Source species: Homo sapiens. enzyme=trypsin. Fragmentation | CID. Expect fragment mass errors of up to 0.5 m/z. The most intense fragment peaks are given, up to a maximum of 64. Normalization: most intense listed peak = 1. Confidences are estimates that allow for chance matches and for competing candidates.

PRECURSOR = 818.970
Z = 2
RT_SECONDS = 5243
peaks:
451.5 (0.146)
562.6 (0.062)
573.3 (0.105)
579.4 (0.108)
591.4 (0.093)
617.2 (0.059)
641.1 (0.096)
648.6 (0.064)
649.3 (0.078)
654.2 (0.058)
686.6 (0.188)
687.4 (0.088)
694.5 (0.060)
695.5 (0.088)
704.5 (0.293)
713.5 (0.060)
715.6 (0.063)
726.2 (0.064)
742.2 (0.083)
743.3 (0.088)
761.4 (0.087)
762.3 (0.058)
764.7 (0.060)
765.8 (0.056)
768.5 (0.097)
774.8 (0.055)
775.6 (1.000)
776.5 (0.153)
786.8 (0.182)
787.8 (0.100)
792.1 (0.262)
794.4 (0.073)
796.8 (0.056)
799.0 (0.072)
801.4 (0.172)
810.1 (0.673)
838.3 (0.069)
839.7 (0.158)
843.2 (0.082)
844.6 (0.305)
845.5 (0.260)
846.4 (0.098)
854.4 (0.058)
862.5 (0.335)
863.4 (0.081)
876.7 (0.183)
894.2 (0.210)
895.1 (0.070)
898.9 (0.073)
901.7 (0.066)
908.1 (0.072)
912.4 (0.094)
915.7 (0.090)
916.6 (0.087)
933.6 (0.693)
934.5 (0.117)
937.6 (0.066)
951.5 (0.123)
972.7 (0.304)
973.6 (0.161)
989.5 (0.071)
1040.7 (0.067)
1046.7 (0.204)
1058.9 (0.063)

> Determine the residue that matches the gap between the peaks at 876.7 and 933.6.
Taking the difference yields 56.9, in agreement with glycine (G), residue mass 57.0.

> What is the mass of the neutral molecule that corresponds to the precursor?
First m/z − 1.00728, then × 2: 1635.925 Da.

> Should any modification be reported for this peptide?
Affirmative: a TMTpro tag on K12.

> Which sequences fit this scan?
{"DINTFLGTPVQK(+304.21)": "99%"}

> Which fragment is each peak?
y1 at 451.5, b5-H2O at 573.3, y2 at 579.4, b5 at 591.4, b6 at 704.5, b7 at 761.4, y4 at 775.6, y4 M+1 at 776.5, parent-H2O^2 at 810.1, b8 at 862.5, b8 M+1 at 863.4, y5 at 876.7, y6 at 933.6, y6 M+1 at 934.5, b10-H2O at 1040.7, y7 at 1046.7